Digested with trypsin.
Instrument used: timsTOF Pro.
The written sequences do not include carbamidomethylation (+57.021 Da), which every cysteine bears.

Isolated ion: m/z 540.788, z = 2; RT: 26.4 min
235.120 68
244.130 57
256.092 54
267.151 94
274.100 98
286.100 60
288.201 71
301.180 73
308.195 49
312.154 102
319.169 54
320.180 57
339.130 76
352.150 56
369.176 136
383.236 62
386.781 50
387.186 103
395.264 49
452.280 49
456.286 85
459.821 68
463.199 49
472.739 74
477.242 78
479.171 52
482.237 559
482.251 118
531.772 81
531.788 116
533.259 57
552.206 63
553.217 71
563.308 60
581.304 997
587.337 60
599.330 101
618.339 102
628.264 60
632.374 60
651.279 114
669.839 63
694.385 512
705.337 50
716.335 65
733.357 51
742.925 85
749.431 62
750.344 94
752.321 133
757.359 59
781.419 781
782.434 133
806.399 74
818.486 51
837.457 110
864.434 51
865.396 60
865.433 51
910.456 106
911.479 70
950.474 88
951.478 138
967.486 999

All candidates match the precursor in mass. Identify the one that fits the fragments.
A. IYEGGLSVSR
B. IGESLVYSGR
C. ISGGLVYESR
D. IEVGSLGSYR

B - IGESLVYSGR.

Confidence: confident, 99%
What each peak is: 967.486 = y9, 581.304 = y5, 781.419 = y7, 482.237 = y4, 694.385 = y6, 369.176 = b4-H2O, 531.788 = parent-H2O++, 910.456 = y8, 387.186 = b4, 599.330 = b6, 274.100 = GES internal, 950.474 = y9-NH3, 256.092 = GES-H2O internal, 319.169 = y3